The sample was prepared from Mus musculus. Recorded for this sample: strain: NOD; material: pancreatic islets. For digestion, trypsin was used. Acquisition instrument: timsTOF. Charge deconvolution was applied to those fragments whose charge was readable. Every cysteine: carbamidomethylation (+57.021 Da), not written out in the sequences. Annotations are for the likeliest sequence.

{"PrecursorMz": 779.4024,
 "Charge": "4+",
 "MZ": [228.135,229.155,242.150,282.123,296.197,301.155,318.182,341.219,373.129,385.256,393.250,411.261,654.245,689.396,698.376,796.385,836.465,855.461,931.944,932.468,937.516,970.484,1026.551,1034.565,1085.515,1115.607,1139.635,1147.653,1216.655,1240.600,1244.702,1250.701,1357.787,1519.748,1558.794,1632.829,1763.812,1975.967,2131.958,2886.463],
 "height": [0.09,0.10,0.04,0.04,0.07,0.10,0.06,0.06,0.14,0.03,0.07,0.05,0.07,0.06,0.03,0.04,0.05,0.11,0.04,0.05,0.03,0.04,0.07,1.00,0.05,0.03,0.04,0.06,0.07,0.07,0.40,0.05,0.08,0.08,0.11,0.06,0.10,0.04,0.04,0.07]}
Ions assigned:
393.250	y3
855.461	y7
970.484	y8
796.385	y14^2
1763.812	y16
931.944	y17^2
1975.967	y18
228.135	b2
341.219	b3
1026.551	b9
1139.635	b10
229.155	y2-17
Top hit: NIILEEGKEILVGDVGQTVDDPYTTFVK plus a sodium ion in place of a proton (+21.982 Da), site not determined (0.40); none of these (0.60)
Precursor neutral mass: 3113.580 Da